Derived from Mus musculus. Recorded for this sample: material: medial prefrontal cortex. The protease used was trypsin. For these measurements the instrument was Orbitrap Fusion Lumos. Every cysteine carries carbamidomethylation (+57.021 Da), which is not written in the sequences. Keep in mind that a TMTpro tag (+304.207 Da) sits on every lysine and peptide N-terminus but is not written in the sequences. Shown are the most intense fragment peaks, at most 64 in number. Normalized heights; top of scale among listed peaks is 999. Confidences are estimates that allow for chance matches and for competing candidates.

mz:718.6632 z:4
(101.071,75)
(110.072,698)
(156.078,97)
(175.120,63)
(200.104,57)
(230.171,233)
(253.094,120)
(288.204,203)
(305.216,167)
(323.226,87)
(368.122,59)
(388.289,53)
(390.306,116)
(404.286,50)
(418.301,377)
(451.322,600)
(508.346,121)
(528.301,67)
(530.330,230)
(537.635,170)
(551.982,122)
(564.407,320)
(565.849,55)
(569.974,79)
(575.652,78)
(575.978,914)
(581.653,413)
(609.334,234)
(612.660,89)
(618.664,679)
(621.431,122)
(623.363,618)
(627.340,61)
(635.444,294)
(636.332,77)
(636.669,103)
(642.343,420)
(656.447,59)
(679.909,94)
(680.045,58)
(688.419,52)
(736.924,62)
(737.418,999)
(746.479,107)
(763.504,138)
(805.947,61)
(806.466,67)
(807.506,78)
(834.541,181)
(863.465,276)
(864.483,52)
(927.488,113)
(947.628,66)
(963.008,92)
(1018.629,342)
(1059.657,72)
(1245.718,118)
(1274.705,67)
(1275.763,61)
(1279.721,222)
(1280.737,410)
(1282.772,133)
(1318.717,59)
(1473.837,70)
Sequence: RIVITGDADIDHDQALAQAIK
Match probability: 98%
Could also be: none close
Modified residues: only the fixed ones
Molecular formula: C113[13C]14H213N31[15N]4O39
Mass error: +4.4 ppm
Protein match: Band 4.1-like protein 3 (Epb41l3, Q9WV92)
Precursor neutral mass: 2870.624 Da
Assigned peaks:
451.32: y1
564.41: y2
635.44: y3
763.50: y4
834.54: y5
947.63: y6
1059.66: b7
530.33: b7(2+)
565.85: b8(2+)
1245.72: b9
623.36: b9(2+)
679.91: b10(2+)
1473.84: b11
737.42: b11(2+)
805.95: b12(2+)
537.64: b12(3+)
863.47: b13(2+)
575.98: b13(3+)
927.49: b14(2+)
618.66: b14(3+)
963.01: b15(2+)
642.34: b15(3+)
746.48: y4-17
656.45: b3-17
200.10: QA internal
253.09: DH internal
368.12: DHD internal
101.07: Q immonium
110.07: H immonium
305.22: tag ion